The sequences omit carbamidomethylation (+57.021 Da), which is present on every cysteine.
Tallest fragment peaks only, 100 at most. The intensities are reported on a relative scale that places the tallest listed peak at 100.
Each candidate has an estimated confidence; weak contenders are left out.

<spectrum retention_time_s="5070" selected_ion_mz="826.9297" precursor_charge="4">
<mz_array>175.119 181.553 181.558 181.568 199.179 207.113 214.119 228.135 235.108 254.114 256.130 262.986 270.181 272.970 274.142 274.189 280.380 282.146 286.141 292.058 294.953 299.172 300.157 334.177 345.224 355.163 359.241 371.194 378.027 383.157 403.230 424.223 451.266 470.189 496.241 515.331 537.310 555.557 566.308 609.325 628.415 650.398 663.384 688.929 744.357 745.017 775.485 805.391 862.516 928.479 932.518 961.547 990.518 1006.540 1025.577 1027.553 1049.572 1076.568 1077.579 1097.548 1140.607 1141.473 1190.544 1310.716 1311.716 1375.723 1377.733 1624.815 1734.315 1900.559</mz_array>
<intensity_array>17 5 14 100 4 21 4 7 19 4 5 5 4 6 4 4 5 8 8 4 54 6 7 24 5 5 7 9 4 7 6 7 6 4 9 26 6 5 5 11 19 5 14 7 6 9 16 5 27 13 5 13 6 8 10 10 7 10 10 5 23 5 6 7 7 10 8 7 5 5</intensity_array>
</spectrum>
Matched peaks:
862.516  y8
515.331  y5
334.177  b3
1140.607  y10
207.113  a2
235.108  b2
628.415  y6
175.119  y1
775.485  y7
1025.577  y9
371.194  internal-PSSV
1624.815  b14
1311.716  y11 isotope
359.241  y3
1310.716  y11
256.130  internal-SSV-H2O
470.189  internal-PENE
274.142  internal-SSV
270.181  internal-LGV
Peptide candidates:
* SFVISK[+42.0106]SLNHPENEPSSVK[+42.0106]DYSFLGVIAR (35%)

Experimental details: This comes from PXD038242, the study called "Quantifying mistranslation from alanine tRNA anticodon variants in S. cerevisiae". The sample is from Saccharomyces cerevisiae. Proteins were subjected to digestion with trypsin. Instrument and fragmentation method: Orbitrap Eclipse, HCD.